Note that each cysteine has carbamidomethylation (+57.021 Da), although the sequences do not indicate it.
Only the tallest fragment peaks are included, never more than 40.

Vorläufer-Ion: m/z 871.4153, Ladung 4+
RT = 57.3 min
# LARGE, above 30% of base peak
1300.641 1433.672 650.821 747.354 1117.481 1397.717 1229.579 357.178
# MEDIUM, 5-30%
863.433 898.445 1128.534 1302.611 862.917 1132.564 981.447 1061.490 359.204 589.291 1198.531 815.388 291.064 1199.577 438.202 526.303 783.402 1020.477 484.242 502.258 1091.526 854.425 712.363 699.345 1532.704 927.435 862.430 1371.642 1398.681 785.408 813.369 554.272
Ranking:
1) (ac)-SAPSATPIFAPGENCSPAWGAAPAAYDAADTHLR (60%)
Identified fragments: 438.202 is b5-H2O, 526.303 is y4, 650.821 is y12 2+, 712.363 is y6, 783.402 is y7, 898.445 is y8, 927.435 is y18 2+, 1061.490 is y9, 1300.641 is y12, 1371.642 is y13

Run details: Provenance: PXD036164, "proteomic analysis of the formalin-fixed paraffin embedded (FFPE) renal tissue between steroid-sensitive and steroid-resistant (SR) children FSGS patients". Origin (species): Homo sapiens. The digest was prepared with trypsin. Note that the data were acquired on Q Exactive HF with HCD fragmentation.